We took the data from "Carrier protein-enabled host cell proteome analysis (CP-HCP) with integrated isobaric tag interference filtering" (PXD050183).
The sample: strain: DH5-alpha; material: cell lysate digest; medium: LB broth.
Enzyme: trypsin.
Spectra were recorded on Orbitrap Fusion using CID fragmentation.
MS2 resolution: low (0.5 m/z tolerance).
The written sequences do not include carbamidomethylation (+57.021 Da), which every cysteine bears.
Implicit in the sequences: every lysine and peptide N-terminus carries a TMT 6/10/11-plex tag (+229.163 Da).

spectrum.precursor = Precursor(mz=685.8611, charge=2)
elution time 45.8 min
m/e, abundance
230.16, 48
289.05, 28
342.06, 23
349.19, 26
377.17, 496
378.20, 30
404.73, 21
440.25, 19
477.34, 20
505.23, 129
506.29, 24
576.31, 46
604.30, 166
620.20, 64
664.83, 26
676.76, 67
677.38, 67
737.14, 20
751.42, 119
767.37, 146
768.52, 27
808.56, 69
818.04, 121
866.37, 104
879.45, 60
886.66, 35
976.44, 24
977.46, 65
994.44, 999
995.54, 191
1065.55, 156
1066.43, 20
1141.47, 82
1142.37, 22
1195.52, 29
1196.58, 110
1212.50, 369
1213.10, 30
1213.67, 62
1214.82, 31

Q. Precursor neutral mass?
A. It is 1369.708 Da, since (m/z − 1.00728) × 2 gives that value.

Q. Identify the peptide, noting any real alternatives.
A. FQVFGADAMR
ID confidence: 0.99

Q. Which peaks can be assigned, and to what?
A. 994.44 -> y9 | 377.17 -> y3 or b1 | 995.54 -> y9 13C | 604.30 -> b3 | 1065.55 -> b8 | 767.37 -> y7 | 505.23 -> b2 | 751.42 -> b4 | 1196.58 -> b9 | 866.37 -> y8 | 808.56 -> b5 | 676.76 -> parent-H2O 2+ | 620.20 -> y6 | 879.45 -> b6 | 576.31 -> a3 | 289.05 -> y2-NH3 | 768.52 -> y7 13C | 349.19 -> a1 | 506.29 -> b2 13C | 477.34 -> a2 | 1066.43 -> b8 13C

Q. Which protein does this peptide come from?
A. 3-oxoacyl-[acyl-carrier-protein] synthase 1 (fabB, P0A953), residues 112 to 121.

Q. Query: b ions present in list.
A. b2, b3, b4, b5, b6, b8 and b9.